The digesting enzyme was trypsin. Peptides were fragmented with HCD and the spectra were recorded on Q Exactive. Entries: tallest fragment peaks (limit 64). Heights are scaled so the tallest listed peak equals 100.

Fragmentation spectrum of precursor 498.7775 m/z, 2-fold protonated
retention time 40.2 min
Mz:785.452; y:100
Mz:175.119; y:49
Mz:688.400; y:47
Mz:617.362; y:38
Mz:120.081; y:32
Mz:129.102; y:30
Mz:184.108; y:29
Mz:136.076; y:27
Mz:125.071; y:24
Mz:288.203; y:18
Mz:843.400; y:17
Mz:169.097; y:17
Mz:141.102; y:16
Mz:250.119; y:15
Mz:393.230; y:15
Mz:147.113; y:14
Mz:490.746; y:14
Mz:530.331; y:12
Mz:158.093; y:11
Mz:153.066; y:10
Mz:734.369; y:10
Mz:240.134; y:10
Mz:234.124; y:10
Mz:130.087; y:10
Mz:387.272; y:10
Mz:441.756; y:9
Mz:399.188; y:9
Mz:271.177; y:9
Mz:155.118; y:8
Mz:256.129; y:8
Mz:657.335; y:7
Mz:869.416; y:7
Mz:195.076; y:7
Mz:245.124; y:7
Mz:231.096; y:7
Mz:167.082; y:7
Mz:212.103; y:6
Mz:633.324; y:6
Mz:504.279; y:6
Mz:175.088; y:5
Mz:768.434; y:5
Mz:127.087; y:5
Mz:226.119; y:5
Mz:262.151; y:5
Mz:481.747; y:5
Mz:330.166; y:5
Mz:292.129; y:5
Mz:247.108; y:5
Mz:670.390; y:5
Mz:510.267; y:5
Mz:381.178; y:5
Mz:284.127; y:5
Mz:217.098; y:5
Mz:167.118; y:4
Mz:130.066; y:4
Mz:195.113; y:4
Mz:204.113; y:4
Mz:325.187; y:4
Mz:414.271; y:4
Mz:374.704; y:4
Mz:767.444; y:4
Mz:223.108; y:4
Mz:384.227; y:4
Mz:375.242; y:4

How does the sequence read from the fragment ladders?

The precursor at m/z 498.7775, charge 2+, has a neutral mass of 995.540 Da.

y series from the C-terminal end, starting value H2O + H+ (19.018):
y1 175.119: +156.101 = R
y2 288.203: +113.084 = L/I
y3 387.272: +99.069 = V
y4 530.331: +143.059 = E(+14.02)
y5 617.362: +87.031 = S
y6 688.400: +71.038 = A
y7 785.452: +97.052 = P
How far from the last y ion to MH+? 211.10 = a gap consistent with N + P

Reading, N- to C-terminus: <gap 211.10>PASE(me)VLR (unresolved stretches are given as masses). L is written for L/I.

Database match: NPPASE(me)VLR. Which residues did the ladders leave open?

211.10 = NP (calculated 211.096)
Peptide mass: 995.540 Da (calculated).

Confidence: 0.90
Assignments: internal-PA-CO (141.102), y1-NH3 (158.093), internal-PP-CO (167.118), internal-PA (169.097), y1 (175.119), a2 (184.108), b2-NH3 (195.076), internal-PP (195.113), b2 (212.103), internal-SE(me) (231.096), internal-PAS (256.129), y2-NH3 (271.177), y2 (288.203), b3-NH3 (292.129), internal-SE(me)V (330.166), y7-H2O²⁺ (384.227), y3 (387.272), y7²⁺ (393.230), internal-PASE(me) (399.188), y8²⁺ (441.756), y4 (530.331), y5 (617.362), y6-H2O (670.390), y6 (688.400), y7-H2O (767.444), y7 (785.452)